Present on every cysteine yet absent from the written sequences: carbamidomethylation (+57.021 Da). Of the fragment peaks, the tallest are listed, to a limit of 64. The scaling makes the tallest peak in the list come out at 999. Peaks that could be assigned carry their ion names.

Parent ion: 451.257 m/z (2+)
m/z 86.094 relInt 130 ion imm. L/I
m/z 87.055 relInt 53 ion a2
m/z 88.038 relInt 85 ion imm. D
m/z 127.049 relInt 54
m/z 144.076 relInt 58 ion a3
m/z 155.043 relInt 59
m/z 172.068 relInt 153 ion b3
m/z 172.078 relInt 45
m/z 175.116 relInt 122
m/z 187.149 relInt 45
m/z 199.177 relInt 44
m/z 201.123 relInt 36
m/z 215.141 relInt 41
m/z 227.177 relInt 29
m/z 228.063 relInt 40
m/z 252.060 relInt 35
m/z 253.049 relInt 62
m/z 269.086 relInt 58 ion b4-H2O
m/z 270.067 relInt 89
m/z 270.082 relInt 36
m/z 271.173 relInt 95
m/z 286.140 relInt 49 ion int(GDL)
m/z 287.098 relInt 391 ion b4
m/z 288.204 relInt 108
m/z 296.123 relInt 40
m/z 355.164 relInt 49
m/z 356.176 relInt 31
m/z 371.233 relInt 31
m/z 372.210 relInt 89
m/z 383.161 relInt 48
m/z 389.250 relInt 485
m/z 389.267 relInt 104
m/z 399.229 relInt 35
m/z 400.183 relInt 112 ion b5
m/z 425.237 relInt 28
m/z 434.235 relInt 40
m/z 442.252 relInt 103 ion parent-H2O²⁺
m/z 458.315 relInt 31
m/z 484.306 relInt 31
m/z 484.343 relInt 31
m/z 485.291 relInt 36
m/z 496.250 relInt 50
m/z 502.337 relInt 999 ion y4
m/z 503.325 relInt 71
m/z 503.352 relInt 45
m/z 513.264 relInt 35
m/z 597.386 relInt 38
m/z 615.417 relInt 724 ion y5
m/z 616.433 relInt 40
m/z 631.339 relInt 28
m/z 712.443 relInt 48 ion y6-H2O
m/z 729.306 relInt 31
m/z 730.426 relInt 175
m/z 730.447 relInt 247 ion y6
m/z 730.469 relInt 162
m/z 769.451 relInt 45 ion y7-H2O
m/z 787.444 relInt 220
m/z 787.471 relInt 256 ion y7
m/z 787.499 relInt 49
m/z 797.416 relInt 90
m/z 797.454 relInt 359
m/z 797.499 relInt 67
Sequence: GGGDLNLKK
How sure: 0.85
Runners-up: GGGDLLNKK (0.05)
Two adjacent residues could be the other way round.
Formula: C38H68N12O13; Theoretical neutral mass: 900.5029 Da; Bond coverage: 4 of 8; Organism: Homo sapiens; Neutral mass: 900.499 Da; Order not shown by the fragments: N6-K9

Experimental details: The analysed material came from Homo sapiens. Digestion: trypsin. Spectrometer: TripleTOF 5600.